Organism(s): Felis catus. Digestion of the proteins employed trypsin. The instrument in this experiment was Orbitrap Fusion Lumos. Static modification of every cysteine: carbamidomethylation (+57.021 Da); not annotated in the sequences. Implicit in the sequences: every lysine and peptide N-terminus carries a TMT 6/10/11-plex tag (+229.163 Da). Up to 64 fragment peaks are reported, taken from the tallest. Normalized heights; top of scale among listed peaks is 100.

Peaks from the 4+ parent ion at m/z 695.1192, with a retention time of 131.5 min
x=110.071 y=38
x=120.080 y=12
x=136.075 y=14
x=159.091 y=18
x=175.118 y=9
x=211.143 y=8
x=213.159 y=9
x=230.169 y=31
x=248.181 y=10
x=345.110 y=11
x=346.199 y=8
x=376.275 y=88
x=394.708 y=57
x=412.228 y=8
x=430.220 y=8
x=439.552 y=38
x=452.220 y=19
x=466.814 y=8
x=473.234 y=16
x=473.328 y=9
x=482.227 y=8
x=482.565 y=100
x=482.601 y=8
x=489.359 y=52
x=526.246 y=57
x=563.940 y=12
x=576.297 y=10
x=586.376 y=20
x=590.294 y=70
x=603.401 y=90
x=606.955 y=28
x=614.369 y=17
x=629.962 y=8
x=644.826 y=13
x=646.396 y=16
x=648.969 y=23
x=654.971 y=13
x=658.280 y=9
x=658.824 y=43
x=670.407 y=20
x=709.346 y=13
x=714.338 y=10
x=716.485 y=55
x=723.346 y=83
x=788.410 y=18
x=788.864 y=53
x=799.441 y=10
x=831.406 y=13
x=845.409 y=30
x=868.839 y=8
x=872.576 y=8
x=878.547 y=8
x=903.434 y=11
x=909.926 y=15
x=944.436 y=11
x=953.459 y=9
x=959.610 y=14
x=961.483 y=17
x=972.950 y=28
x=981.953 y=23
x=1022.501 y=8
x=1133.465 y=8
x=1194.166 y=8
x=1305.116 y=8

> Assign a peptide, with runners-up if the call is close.
TREGN(deam)DLYHEMIESGVINLK - strong

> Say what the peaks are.
110.071 [immonium H]; 136.075 [immonium Y]; 213.159 [int(VI)]; 230.169 [cleaved tag]; 376.275 [y1]; 394.708 [b5++]; 439.552 [b9+++]; 452.220 [b6++]; 482.565 [b10+++]; 489.359 [y2]; 526.246 [b11+++]; 563.940 [b12+++]; 586.376 [y3-NH3]; 590.294 [b8++]; 603.401 [y3]; 606.955 [b13+++]; 654.971 [b15+++]; 658.824 [b9++]; 714.338 [b10-H2O++]; 716.485 [y4]; 723.346 [b10++]; 788.410 [b5]; 788.864 [b11++]; 845.409 [b12++]; 872.576 [y6]; 903.434 [b6]; 909.926 [b13++]; 944.436 [b14-H2O++]; 959.610 [y7]; 972.950 [b15-H2O++]; 981.953 [b15++]

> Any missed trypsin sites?
1 missed, following R2.

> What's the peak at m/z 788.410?
m/z 788.410 is identified as b5, representing the first 5 residues (TREGN), charge 1+.

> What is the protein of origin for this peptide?
ATP synthase subunit beta (ATP5F1B, A0ABI7XJT4), residues 240 to 259; the same sequence is also encoded elsewhere (other genes: 1).